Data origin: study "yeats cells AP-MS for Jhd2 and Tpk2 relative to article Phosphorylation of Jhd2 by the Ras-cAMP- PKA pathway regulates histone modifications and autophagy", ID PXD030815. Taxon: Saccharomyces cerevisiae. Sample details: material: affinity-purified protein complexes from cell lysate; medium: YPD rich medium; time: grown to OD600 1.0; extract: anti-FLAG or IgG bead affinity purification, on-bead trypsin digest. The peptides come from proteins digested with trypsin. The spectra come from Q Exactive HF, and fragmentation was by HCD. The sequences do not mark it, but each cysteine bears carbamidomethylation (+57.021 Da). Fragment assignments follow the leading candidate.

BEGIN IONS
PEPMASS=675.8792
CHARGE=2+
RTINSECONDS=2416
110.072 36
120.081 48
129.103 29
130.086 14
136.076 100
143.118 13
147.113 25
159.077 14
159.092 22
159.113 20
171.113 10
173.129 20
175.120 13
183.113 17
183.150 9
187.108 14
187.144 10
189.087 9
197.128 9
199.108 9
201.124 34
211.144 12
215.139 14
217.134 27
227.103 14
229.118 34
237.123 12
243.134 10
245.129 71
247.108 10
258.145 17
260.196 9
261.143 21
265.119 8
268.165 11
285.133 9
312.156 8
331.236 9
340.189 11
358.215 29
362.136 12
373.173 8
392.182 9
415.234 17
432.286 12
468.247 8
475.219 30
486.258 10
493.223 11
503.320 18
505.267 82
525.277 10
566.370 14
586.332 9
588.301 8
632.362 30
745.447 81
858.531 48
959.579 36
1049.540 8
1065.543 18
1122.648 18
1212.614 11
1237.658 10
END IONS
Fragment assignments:
y1-H2O: 129.103
y1-NH3: 130.086
imm Y: 136.076
y1: 147.113
internal-TI-CO: 187.144
internal-TI-H2O: 197.128
a2: 201.124
internal-TI: 215.139
b2: 229.118
internal-YT-CO: 237.123
internal-IE: 243.134
internal-YT-H2O: 247.108
y2: 260.196
internal-YT: 265.119
y3: 331.236
internal-EATA: 373.173
b3: 392.182
y4: 432.286
b4-H2O: 475.219
y5: 503.320
b5-H2O: 588.301
y6: 632.362
y7: 745.447
y8: 858.531
y9: 959.579
y10: 1122.648
y11: 1237.658
Peptide call: LDYTIIEATAIK
Estimated probability: 0.99
Modifications: none
Molecular formula: C62H103N13O20
Calculated mass: 1349.7442 Da
Backbone bonds with an ion: 11 of 11
Protein match: Acetyl-CoA hydrolase (ACH1, P32316)
Protein positions: 140-151
Stretches of unproven order: none